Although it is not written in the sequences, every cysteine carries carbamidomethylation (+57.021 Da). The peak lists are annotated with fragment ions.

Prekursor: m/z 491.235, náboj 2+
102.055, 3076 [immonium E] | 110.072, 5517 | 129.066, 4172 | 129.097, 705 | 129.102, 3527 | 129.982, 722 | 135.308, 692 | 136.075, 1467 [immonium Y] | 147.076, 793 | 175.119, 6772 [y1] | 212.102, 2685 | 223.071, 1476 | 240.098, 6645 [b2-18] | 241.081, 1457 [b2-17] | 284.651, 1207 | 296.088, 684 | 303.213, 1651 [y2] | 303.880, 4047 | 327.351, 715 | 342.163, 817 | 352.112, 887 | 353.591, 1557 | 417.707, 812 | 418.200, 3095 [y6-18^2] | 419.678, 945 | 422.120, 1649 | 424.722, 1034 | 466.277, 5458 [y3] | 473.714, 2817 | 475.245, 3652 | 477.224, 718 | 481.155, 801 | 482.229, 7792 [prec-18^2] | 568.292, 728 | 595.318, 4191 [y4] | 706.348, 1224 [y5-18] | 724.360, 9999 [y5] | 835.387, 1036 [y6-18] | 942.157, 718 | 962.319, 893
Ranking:
1) QEEEYKR 0.60
2) EQEEYKR 0.35
The fragments do not clearly separate these candidates.
Measured neutral mass: 980.455 Da

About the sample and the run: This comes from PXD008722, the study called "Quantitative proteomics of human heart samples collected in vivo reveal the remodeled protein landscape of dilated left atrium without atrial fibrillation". Derived from Homo sapiens. Recorded for this sample: material: right atrium biopsy; clinical group: mitral valve regurgitation; fraction: 4. Enzyme: trypsin. Note that the data were acquired on Q Exactive with HCD fragmentation.